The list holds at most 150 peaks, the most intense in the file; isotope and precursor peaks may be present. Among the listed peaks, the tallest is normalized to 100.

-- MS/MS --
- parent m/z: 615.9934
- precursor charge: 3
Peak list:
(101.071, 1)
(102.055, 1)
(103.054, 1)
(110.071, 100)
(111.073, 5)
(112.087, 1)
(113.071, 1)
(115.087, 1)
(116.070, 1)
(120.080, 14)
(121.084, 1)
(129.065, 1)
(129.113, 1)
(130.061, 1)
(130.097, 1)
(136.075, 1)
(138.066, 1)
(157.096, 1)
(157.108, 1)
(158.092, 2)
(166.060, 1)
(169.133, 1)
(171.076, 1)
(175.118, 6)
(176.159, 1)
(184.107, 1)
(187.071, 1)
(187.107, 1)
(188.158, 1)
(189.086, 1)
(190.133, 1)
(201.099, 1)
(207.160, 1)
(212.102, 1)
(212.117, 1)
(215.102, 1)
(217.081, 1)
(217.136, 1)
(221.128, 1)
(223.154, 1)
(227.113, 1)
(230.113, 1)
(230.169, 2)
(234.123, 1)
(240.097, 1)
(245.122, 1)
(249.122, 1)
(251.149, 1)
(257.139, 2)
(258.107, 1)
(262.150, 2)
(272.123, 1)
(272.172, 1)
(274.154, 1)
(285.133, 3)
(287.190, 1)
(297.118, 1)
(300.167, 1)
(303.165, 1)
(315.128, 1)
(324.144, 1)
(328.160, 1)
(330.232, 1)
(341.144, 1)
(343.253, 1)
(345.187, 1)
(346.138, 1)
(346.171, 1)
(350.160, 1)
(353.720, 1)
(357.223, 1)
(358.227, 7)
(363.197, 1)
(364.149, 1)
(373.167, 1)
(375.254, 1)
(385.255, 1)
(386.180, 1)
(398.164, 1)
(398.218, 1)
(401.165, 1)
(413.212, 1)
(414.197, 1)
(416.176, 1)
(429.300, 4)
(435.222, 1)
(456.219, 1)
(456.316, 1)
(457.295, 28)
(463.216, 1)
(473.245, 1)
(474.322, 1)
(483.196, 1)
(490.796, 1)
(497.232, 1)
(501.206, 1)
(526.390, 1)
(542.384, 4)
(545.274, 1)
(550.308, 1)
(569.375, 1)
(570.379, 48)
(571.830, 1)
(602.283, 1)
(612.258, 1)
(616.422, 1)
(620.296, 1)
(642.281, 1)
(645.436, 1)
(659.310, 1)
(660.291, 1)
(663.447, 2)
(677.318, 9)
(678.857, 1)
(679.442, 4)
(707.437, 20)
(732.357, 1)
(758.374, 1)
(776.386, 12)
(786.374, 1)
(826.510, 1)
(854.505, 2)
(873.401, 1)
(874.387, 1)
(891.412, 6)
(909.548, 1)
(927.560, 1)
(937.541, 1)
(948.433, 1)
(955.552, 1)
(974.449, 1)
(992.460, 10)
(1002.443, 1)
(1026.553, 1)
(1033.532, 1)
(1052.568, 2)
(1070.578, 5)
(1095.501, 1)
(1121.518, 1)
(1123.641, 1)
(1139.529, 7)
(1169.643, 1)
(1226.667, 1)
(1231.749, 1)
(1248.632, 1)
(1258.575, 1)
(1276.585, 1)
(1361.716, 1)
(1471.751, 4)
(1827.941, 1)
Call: [+229.1629]-GAVLHFTDVGEQTSR - very high
Modified residues: a TMT 6/10/11-plex tag on the N-terminus
Chemical formula: C77[13C]4H129N22[15N]O26
Matched intensity: 92%
Bond coverage: 13 of 14
Order taken from the database: E11-Q12
Annotated peaks:
m/z 110.071: imm(H)
m/z 570.379: b4
m/z 457.295: b3
m/z 707.437: b5
m/z 120.080: imm(F)
m/z 776.386: y7
m/z 992.460: y9
m/z 677.318: y6
m/z 358.227: b2
m/z 1139.529: y10
m/z 891.412: y8
m/z 175.118: y1
m/z 1070.578: b8
m/z 111.073: imm(H) isotope
m/z 429.300: a3
m/z 679.442: a5
m/z 542.384: a4
m/z 285.133: int HF
m/z 257.139: int HF-CO
m/z 854.505: b6
m/z 158.092: y1-NH3
m/z 1052.568: b8-H2O
m/z 262.150: y2
m/z 230.169: tag ion
m/z 330.232: a2
m/z 955.552: b7
m/z 826.510: a6
m/z 364.149: int FTD
m/z 112.087: imm(R-NH3)
m/z 1121.518: y10-H2O
m/z 1276.585: y11
m/z 620.296: y5
m/z 187.071: int GE
m/z 101.071: imm(Q)
m/z 937.541: b7-H2O
m/z 221.128: int FT-CO
m/z 315.128: int GEQ
m/z 363.197: y3
m/z 245.122: y2-NH3
m/z 121.084: imm(F) isotope
m/z 346.138: int FTD-H2O
m/z 974.449: y9-H2O
m/z 346.171: y3-NH3
m/z 249.122: int FT
m/z 287.190: b1
m/z 251.149: int LH
m/z 501.206: int HFTD
m/z 217.081: int TD
m/z 660.291: y6-NH3
m/z 223.154: int LH-CO
m/z 187.107: int DV-CO
m/z 874.387: y8-NH3
m/z 189.086: int TS
m/z 212.102: int QT-H2O
m/z 414.197: int VGEQ
m/z 1226.667: b10
m/z 758.374: y7-H2O
m/z 473.245: y4-H2O
m/z 230.113: int QT
m/z 416.176: int GEQT
m/z 102.055: imm(E)
m/z 258.107: int EQ
m/z 659.310: y6-H2O
m/z 240.097: int EQ-H2O
m/z 215.102: int DV
m/z 1258.575: y11-H2O
m/z 1169.643: b9
m/z 873.401: y8-H2O
m/z 602.283: y5-H2O
m/z 386.180: int HFT
m/z 401.165: int DVGE
m/z 157.108: y1-H2O
m/z 171.076: int TS-H2O
m/z 157.096: int VG
m/z 297.118: int GEQ-H2O
m/z 129.113: imm(R)
m/z 272.123: int DVG
m/z 373.167: int TDVG
m/z 345.187: y3-H2O
m/z 927.560: a7
m/z 398.218: int LHF
m/z 463.216: int FTDV

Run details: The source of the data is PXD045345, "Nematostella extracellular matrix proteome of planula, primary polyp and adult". Derived from Nematostella vectensis. The proteins had been digested by trypsin. The spectra were recorded on Q Exactive.